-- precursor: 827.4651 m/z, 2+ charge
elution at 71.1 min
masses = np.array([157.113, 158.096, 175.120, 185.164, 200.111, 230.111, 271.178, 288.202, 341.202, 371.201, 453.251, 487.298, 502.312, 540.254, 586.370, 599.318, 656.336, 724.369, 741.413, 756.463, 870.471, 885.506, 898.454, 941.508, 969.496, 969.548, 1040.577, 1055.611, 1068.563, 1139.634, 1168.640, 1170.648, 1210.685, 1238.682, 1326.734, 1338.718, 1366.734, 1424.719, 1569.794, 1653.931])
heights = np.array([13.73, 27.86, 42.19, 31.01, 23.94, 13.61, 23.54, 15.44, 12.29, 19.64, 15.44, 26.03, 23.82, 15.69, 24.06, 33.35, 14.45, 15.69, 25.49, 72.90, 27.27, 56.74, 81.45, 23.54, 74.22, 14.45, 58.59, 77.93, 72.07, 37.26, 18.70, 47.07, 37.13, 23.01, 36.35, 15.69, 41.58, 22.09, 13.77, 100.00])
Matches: {"VIDRDGIEAVVAQIR": 0.99}
Modified residues: none
Elemental formula: C71H124N22O23
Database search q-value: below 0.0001
Organism: Corynebacterium glutamicum
Neutral mass: 1652.916 Da
Fragment ions: 175.12 (y1); 288.20 (y2); 487.30 (y4); 586.37 (y5); 756.46 (y7); 885.51 (y8); 1055.61 (y10); 1170.65 (y11); 1326.73 (y12); 599.32 (b5); 656.34 (b6); 898.45 (b8); 969.50 (b9); 1068.56 (b10); 1238.68 (b12); 1366.73 (b13); 271.18 (y2-NH3); 185.16 (a2); 870.47 (a8); 941.51 (a9); 1040.58 (a10); 1653.93 (precursor)

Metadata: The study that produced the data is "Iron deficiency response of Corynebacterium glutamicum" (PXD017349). The sample derives from Corynebacterium glutamicum ATCC 13032. Experimental condition: strain: ATCC 13032; genotype: wild type; material: cells; medium: glucose minimal medium; time: late exponential phase; treatment: regular iron; dose: 36 µM iron. The protease here was trypsin. MS/MS acquired on TripleTOF 6600.